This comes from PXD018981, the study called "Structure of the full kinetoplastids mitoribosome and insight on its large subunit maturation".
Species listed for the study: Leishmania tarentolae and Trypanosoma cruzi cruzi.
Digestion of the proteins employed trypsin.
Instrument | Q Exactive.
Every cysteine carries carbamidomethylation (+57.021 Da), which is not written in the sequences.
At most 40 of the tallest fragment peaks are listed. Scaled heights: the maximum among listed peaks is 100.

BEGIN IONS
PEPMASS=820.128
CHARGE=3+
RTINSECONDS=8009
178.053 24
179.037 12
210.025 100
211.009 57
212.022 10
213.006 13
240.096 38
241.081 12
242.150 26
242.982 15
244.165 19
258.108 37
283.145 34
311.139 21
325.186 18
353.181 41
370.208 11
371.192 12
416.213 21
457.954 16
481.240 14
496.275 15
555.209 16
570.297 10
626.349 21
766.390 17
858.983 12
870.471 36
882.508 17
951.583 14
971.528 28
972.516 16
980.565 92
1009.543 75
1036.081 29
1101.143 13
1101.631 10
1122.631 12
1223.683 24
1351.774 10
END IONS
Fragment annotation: 240.096 (b2-H2O), 241.081 (b2-NH3), 242.150 (internal-QL), 244.165 (y2), 258.108 (b2), 325.186 (internal-QPV), 353.181 (b3-H2O), 370.208 (internal-QLQ), 371.192 (b3), 481.240 (b4-H2O), 496.275 (y9-H2O++), 882.508 (y16++), 980.565 (y18++), 1009.543 (y9), 1036.081 (y19-NH3++), 1101.143 (y20++), 1122.631 (y10), 1223.683 (y11), 1351.774 (y12)
Likeliest peptide: EQLQPVLDALKTLPEGFVVHPK
Confidence in the match: high
PTMs: none; Monoisotopic mass: 2457.3631 Da; Bond coverage: 9 of 21; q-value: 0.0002